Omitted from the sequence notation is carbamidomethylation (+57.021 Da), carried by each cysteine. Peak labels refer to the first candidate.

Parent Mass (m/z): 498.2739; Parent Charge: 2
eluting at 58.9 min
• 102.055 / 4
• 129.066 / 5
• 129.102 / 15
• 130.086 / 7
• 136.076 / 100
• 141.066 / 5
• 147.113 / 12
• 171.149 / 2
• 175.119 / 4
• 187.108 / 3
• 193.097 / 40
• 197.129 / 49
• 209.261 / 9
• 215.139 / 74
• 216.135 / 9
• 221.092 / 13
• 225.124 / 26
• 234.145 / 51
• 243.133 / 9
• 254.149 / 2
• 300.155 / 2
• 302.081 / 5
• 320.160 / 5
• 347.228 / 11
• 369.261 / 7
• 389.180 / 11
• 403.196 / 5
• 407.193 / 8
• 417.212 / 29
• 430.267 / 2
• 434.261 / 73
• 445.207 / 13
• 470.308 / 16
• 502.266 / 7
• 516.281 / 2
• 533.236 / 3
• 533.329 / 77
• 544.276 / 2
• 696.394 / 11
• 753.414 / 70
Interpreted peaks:
* 136.076 = Y immonium
* 533.329 = y5
* 215.139 = a2
* 434.261 = y4
* 753.414 = y7
* 234.145 = y2
* 193.097 = internal GY-CO
* 225.124 = b2-H2O
* 129.102 = y1-H2O
* 221.092 = internal GY
* 445.207 = b4-H2O
* 147.113 = y1
* 696.394 = y6
* 347.228 = y3
* 243.133 = b2
* 216.135 = y2-H2O
* 407.193 = internal GYVS
* 130.086 = y1-NH3
* 320.160 = internal GYV
* 102.055 = a1
* 187.108 = internal VS
* 544.276 = b5-H2O
* 300.155 = b3
Candidates, best first:
#1 ELGYVSISK | 99%
Modifications: none
Elemental formula: C45H74N10O15
Calculated monoisotopic mass: 994.5335 Da
Precursor error: -0.3 ppm
Share of listed intensity explained: 80%
Backbone bonds with an ion: 7 of 8
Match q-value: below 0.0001
Measured neutral mass: 994.533 Da
Order not fixed by the main ion series: E1-L2

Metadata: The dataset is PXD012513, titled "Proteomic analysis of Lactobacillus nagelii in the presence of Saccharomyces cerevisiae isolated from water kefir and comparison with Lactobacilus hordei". The sample: organism: Liquorilactobacillus hordei; strain: TMW 1.1822; material: whole culture cells; treatment: none (single culture); time: 10 hour; medium: water kefir medium. Digestion enzyme: trypsin. MS instrument: Q Exactive HF | fragmentation: HCD.